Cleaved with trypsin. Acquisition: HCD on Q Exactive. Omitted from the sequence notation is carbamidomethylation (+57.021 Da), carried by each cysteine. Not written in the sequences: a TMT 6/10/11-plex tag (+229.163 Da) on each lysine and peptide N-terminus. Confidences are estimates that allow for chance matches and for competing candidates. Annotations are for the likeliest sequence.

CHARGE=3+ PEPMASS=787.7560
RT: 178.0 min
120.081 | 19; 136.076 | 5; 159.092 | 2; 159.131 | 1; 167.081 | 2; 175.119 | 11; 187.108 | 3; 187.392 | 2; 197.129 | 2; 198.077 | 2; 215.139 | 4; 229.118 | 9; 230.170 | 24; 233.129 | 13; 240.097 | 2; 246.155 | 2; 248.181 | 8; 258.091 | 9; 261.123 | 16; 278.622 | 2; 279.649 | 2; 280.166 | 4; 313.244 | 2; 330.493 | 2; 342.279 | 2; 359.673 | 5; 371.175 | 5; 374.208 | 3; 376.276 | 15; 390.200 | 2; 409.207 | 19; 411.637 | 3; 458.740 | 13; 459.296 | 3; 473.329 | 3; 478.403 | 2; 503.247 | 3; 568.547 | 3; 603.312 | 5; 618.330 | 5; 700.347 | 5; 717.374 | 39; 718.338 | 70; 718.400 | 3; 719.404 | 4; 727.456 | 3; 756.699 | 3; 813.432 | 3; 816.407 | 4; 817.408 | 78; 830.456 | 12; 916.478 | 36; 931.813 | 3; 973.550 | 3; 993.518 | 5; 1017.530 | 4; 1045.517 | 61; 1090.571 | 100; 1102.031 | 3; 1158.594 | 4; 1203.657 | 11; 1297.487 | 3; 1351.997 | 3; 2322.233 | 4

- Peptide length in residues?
  The peptide is 18 residues long.

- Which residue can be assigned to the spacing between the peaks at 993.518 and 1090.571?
  The step is 97.053; proline (P) has residue mass 97.053 and matches it.

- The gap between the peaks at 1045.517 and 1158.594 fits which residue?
  Peak-to-peak difference 113.077; matches leucine or isoleucine (L/I), residue mass 113.084.

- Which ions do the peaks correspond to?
  175.119,y1 +R
246.155,y2 +A
717.374,y6
830.456,y7 +L
993.518,y8 +Y
1090.571,y9 +P
1203.657,y10 +L
390.200,b1 +C
603.312,b3 +NV
718.338,b4 +D
817.408,b5 +V
916.478,b6 +V
1045.517,b7 +E
1158.594,b8 +I
700.347,y6-NH3
813.432,y7-NH3
1017.530,a7
197.129,internal-LT-H2O
215.139,internal-LT
229.118,internal-VE
233.129,internal-PY-CO
258.091,internal-PC
261.123,internal-PY
371.175,internal-LPC
374.208,internal-LPY
136.076,imm(Y)
230.170,cleaved tag

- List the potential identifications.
  CNVDVVEILPYLPCLTAR
Match confidence: almost certain

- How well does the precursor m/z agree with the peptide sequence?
  We calculate m/z 787.7551, so the error is +1.1 ppm.

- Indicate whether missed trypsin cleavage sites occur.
  No missed sites.

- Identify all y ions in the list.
  y1, y2, y6, y7, y8, y9 and y10.